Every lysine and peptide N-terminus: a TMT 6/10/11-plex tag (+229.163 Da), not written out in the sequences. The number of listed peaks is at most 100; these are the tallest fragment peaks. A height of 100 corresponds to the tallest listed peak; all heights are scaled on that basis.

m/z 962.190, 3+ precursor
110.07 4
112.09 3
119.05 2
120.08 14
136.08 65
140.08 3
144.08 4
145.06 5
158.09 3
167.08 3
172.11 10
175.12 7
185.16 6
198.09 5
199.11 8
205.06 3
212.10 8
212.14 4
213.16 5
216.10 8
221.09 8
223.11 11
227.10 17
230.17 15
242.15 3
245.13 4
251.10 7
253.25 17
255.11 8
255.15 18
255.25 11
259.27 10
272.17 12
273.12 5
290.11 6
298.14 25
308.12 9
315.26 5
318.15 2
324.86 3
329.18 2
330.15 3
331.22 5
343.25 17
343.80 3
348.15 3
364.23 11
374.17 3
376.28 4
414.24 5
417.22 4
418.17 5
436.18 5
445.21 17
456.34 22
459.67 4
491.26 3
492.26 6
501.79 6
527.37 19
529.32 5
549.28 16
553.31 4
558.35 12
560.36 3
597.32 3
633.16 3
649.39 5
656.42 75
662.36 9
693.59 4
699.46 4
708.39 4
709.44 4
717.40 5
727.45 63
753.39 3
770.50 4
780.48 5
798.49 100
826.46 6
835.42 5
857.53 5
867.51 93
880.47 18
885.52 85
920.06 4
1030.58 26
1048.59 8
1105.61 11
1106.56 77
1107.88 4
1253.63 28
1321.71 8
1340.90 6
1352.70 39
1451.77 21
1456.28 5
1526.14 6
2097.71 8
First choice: LLAEAASYGSQLVVFPEAFIGGYPR, probability 99%
Share of listed intensity explained: 82%
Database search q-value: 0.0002
Protein: 3-cyanoalanine hydratase (KIW84_074379, A0A9D4VSN1)
Location: 70-94
Stretches of unproven order: S10-L12, P16-E17, A18-F19, G22-Y23
Interpreted peaks: y1 (175.12) | y2 (272.17) | y4 (492.26) | y5 (549.28) | y6 (662.36) | y8 (880.47) | y10 (1106.56) | y11 (1253.63) | y12 (1352.70) | y13 (1451.77) | b1 (343.25) | b2 (456.34) | b3 (527.37) | b4 (656.42) | b5 (727.45) | b6 (798.49) | b7 (885.52) | b8 (1048.59) | b9 (1105.61) | y1-NH3 (158.09) | y2-NH3 (255.15) | b5-H2O (709.44) | b6-H2O (780.48) | b7-H2O (867.51) | b8-H2O (1030.58) | a1 (315.26) | a5 (699.46) | a6 (770.50) | a7 (857.53) | int GS (145.06) | int LV-CO (185.16) | int SQ-H2O (198.09) | int PE-CO (199.11) | int LV (213.16) | int SQ (216.10) | int YG (221.09) | int SY-CO (223.11) | int PE (227.10) | int QL (242.15) | int FP (245.13) | int SY (251.10) | int GSQ-H2O (255.11) | int GSQ (273.12) | int SYG-H2O (290.11) | int PEA (298.14) | int SYG (308.12) | int GYP (318.15) | int SQL (329.18) | int EAF-H2O (330.15) | int EAF (348.15) | int FPE (374.17) | int YGSQ (436.18) | int FPEA (445.21) | immonium R-NH3 (112.09) | immonium F (120.08) | immonium Y (136.08) | cleaved tag (230.17)

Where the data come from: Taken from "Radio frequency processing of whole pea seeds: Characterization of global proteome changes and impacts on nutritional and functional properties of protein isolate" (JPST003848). The sample is from Lathyrus oleraceus subsp. oleraceus. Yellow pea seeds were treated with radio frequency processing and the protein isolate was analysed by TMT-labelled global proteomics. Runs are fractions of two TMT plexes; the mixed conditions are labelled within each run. Protease for the digest: trypsin. Acquisition instrument: Q Exactive.